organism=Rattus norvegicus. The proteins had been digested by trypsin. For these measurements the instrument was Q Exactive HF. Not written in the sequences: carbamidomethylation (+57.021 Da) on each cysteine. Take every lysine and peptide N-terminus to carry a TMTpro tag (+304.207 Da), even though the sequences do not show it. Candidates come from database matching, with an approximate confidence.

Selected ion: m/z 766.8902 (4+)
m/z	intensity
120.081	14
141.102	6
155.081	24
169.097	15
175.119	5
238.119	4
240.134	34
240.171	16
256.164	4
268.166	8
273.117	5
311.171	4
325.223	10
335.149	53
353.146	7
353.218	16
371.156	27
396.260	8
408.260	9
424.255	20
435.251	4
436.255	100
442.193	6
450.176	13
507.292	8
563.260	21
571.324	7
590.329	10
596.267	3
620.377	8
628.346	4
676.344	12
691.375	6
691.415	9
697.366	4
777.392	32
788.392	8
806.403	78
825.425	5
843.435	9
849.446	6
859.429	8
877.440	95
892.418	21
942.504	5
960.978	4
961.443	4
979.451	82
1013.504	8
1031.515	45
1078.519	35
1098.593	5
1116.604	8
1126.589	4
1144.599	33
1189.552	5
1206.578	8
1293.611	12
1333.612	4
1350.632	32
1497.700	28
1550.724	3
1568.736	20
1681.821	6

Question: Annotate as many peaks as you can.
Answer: 120.08 imm F | 141.10 AP-CO internal | 155.08 PG internal | 169.10 AP internal | 175.12 y1 | 240.13 PAA internal | 256.16 AAL internal | 268.17 PGI internal | 273.12 GSQ internal | 335.15 y2 | 353.22 IPAA internal | 371.16 PGTD internal | 408.26 a1 | 424.26 PAALA internal | 436.26 b1 | 442.19 PGTDA internal | 450.18 y3 | 507.29 PGIPAA internal | 563.26 y4 | 571.32 PAALAF internal | 590.33 b3 | 676.34 y5 | 691.38 b4 | 777.39 y6 | 788.39 b5-H2O | 806.40 b5 | 849.45 a6 | 859.43 b6-H2O | 877.44 b6 | 892.42 y7 | 960.98 y18++ | 961.44 y8-H2O | 979.45 y8 | 1013.50 b8-H2O | 1031.52 b8 | 1078.52 y9 | 1116.60 a9 | 1126.59 b9-H2O | 1144.60 b9 | 1189.55 y10-NH3 | 1206.58 y10 | 1293.61 y11 | 1333.61 y12-NH3 | 1350.63 y12 | 1497.70 y13 | 1550.72 y14-H2O | 1568.74 y14 | 1681.82 y15

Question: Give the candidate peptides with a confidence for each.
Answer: MPGTDAPGIPAALAFGSQVSDTLLDCR - 99%

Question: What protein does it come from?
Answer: Dynactin subunit 1 (Dctn1, P28023), residues 804 to 830; the same sequence is also encoded elsewhere (other genes: 1).